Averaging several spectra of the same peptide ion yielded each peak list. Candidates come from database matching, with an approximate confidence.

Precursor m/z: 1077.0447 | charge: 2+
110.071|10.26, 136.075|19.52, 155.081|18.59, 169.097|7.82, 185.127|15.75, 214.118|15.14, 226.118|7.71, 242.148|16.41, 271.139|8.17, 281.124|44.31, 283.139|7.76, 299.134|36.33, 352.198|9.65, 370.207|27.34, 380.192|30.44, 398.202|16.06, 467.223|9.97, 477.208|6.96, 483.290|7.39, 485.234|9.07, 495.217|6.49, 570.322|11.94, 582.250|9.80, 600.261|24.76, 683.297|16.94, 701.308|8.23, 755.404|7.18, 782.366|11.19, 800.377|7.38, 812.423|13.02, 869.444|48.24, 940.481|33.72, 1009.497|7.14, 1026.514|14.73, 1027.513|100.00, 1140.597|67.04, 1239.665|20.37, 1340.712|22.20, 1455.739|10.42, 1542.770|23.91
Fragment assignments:
185.13: y1
242.15: y2
370.21: y3
483.29: y4
570.32: y5
755.40: y7
812.42: y8
869.44: y9
940.48: y10
1027.51: y11
1140.60: y12
1239.67: y13
1340.71: y14
1542.77: y16
214.12: b2
352.20: y3-H2O
1009.50: y11-H2O
495.22: b6-NH3
155.08: PG internal
299.13: PGGS internal
398.20: PGGSV internal
485.23: PGGSVS internal
Plausible peptides: {"VNPGGSVSDTVISAGGGQSLQGR[Label:13C(6)15N(4)]": 0.99}
Mods: a heavy SILAC label on R23; Formula: C81[13C]6H147N25[15N]4O34; Calculated mass: 2152.0748 Da; Bonds covered: 15 of 22; From protein: Antigen 43 (flu, P39180); Protein's organism: Escherichia coli; Residues the ladder does not order: V1-N2, P3-V7, S8-D9, G17-Q18

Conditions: The sample material stems from Escherichia coli. Fragmentation method: HCD.